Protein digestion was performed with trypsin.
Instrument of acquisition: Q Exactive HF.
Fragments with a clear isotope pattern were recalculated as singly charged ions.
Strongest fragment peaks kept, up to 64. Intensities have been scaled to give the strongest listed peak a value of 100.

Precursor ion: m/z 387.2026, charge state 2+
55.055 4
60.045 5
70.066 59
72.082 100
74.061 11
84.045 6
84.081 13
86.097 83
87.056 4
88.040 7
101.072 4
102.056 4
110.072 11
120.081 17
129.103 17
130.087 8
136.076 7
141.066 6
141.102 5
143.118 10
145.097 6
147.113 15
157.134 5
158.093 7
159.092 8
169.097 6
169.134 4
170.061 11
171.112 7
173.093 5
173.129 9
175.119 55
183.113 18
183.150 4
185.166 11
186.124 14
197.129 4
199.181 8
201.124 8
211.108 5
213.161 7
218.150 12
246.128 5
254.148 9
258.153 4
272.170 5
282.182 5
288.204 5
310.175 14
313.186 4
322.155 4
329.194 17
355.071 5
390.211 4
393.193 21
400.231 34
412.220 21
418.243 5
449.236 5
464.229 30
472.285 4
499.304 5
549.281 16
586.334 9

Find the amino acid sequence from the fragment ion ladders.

The precursor, m/z 387.2026 with charge state 2+, has neutral mass 772.391 Da.

y ladder (C-terminus first), start = water + proton (19.018):
y1 175.119: +156.101 = R
y2 322.155: +147.036 = M(+15.99)
y3 393.193: +71.038 = A
y4 464.229: +71.036 = A
Spacing between the final y ion and MH+: 309.17 = residues not identified by this step

Reading from the N-terminal end, the b series starts at a proton (1.007):
b(n) 211.108: +210.101 = residues not identified by this step
b(n) 310.175: +99.067 = V

These steps get as far as {210.101}VAAM[+15.9949]R, leaving the gaps open.

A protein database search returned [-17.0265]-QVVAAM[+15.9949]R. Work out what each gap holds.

[-17.0265]-QV accounts for the 210.101 gap (calc. 210.100).
Its calculated mass is 772.390 Da, and the precursor gives 772.391.

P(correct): 98%
Fragment assignments:
| m/z | ion |
|---|---|
| 175.119 | y1 |
| 322.155 | y2 |
| 393.193 | y3 |
| 464.229 | y4 |
| 211.108 | b2 |
| 310.175 | b3 |
| 158.093 | y1-17 |
| 329.194 | y3-64 |
| 400.231 | y4-64 |
| 84.045 | a1 |
| 183.113 | a2 |
| 282.182 | a3 |
| 72.082 | immonium V |
| 101.072 | immonium Q |